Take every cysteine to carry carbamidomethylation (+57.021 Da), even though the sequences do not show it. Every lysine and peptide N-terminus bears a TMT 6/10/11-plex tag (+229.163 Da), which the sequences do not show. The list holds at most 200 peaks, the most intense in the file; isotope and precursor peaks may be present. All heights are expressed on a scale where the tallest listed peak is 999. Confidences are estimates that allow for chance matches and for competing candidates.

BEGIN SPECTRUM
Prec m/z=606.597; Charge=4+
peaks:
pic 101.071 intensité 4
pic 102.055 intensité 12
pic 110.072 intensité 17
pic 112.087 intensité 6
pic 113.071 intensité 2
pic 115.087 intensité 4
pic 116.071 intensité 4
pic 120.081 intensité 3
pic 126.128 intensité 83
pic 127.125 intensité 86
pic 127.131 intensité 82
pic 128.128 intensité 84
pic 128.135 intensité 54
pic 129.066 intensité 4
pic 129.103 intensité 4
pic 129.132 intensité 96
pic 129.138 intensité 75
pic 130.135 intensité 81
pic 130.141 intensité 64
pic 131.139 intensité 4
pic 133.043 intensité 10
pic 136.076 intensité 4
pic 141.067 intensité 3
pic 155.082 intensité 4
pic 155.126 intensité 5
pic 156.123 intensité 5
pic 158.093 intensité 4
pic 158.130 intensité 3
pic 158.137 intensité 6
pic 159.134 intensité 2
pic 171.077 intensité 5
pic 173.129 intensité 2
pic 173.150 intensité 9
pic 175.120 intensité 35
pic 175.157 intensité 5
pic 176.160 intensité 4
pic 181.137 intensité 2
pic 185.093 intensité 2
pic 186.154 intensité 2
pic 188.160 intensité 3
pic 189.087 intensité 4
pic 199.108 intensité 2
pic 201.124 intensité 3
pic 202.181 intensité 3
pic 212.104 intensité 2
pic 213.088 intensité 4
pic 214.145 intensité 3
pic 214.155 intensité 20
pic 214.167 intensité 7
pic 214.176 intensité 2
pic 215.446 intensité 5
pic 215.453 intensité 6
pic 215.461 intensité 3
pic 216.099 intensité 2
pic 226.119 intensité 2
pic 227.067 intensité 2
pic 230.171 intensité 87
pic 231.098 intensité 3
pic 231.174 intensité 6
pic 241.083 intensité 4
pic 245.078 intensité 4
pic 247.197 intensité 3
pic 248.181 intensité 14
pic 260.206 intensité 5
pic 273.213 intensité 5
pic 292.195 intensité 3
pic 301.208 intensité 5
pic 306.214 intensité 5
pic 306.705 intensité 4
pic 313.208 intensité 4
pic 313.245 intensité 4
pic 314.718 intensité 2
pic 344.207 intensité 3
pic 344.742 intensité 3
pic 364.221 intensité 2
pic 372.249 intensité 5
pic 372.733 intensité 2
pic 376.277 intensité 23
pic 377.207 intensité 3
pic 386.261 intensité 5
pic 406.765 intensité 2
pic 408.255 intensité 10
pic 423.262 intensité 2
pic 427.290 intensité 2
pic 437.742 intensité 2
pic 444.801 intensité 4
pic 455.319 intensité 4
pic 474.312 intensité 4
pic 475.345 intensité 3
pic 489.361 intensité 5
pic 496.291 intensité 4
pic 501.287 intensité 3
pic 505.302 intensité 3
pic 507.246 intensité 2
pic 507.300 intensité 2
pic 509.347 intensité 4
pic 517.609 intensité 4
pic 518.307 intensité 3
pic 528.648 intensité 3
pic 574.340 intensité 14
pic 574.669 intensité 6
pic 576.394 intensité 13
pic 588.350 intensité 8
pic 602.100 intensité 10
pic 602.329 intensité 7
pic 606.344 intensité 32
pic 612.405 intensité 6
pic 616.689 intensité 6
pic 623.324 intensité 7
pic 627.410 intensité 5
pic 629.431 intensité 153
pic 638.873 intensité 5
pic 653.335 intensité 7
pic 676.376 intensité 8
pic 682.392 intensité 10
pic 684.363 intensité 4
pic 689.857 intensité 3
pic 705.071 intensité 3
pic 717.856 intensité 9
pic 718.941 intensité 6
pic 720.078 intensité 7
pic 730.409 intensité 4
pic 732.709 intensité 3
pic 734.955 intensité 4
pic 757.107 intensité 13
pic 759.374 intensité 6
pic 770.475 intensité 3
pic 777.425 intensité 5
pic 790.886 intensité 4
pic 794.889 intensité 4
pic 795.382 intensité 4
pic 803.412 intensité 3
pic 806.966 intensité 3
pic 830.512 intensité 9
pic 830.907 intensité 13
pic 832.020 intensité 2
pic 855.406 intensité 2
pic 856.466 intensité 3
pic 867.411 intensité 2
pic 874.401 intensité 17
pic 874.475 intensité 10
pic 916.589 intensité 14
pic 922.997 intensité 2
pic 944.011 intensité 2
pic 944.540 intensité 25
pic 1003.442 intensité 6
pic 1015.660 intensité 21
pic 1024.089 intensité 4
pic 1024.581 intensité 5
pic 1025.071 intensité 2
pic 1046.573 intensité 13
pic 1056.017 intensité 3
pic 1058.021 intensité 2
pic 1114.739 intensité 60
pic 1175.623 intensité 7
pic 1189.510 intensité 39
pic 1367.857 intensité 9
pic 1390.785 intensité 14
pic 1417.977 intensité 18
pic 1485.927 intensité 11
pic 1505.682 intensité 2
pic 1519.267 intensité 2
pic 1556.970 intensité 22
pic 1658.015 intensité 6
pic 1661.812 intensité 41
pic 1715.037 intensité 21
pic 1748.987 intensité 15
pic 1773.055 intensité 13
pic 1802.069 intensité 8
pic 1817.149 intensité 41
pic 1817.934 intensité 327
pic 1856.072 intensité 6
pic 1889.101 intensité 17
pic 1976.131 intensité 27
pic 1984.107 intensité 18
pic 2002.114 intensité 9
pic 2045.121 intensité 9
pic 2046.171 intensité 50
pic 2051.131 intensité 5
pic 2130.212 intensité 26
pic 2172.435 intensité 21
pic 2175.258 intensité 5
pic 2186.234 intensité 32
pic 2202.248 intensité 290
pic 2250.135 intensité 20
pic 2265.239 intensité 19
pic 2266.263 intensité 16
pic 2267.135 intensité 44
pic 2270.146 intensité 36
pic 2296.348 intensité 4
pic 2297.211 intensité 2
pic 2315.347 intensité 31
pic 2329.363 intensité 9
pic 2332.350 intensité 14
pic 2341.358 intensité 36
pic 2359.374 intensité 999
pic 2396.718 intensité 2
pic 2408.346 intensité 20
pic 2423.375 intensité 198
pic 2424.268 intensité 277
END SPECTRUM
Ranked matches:
#1 M(ox)ASSSGTATNRPGKNLK [fairly confident]
Elemental formula: C93[13C]12H182N27[15N]3O32S; Theoretical neutral mass: 2422.3571 Da; Intensity explained: 27%; Bonds covered: 12 of 16; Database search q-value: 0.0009; Source protein: MAX gene-associated protein (MGA, Q8IWI9); Species: Homo sapiens; Precursor neutral mass: 2422.359 Da
Identified fragments: 376.277 y1, 489.361 y2, 509.347 y5^2+, 1114.739 y6, 372.249 y6^3+, 1485.927 y9, 1556.970 y10, 1658.015 y11, 1715.037 y12, 1802.069 y13, 1889.101 y14, 1976.131 y15, 1024.089 y16^2+, 377.207 b1, 867.411 b7, 627.410 y7-NH3^2+, 1367.857 y8-NH3, 734.955 y9-NH3^2+, 770.475 y10-NH3^2+, 803.412 b7-CH4SO, 1984.107 b16-CH4SO, 602.100 prec-H2O^4+, 2423.375 prec, 112.087 immonium R-NH3, 230.171 cleaved tag, 126.128 reporter, 127.125 reporter, 127.131 reporter, 128.128 reporter, 128.135 reporter, 129.132 reporter, 129.138 reporter, 130.135 reporter, 130.141 reporter, 131.139 reporter, 231.174 cleaved tag M+1, 1024.581 y16^2+ M+1

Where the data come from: The sample was obtained from Homo sapiens. Sample conditions: strain: iPSC line with NKX2-1 GFP and SFTPC tdTomato reporters; material: iPSC-derived alveolar epithelial type 2 cells; genotype: doxycycline-inducible KRAS G12D in AAVS1; extract: whole proteome; tmt mix: doxycycline vs vehicle. Digestion enzyme: trypsin. Instrument | Q Exactive HF-X. Multiply charged fragments may be listed at their singly charged m/z, since the data were charge-deconvoluted.